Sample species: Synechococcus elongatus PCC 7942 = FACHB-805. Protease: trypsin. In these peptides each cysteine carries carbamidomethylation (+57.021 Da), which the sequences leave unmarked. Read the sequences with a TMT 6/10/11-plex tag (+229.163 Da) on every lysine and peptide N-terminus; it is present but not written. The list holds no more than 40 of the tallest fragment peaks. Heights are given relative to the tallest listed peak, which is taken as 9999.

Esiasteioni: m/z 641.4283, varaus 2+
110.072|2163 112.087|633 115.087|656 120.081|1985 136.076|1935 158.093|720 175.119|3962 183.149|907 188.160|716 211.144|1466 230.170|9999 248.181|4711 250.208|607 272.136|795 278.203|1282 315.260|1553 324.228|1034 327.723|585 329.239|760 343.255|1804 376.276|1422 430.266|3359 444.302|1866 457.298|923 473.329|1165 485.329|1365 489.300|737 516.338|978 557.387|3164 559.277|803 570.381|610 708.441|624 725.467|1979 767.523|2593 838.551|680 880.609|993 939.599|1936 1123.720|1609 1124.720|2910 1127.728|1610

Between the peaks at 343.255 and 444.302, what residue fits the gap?
The residue matching the gap of 101.047 is threonine (T), residue mass 101.048.

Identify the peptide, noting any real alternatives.
ITLPLLLNR
Estimated confidence: 99%

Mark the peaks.
112.087 → immonium R-NH3
158.093 → y1-NH3
175.119 → y1
230.170 → cleaved tag
272.136 → y2-NH3
315.260 → a1
324.228 → int(LPL)
343.255 → b1
444.302 → b2
557.387 → b3
708.441 → y6-NH3
725.467 → y6
767.523 → b5
838.551 → y7
880.609 → b6
939.599 → y8

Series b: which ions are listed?
b1, b2, b3, b5 and b6.

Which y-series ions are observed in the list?
y1, y6, y7 and y8.

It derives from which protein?
DUF2996 domain-containing protein (Synpcc7942_1908, Q31LY1), residues 122 to 130.

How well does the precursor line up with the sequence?
The m/z should be 641.4264 in theory, so the error is +2.9 ppm.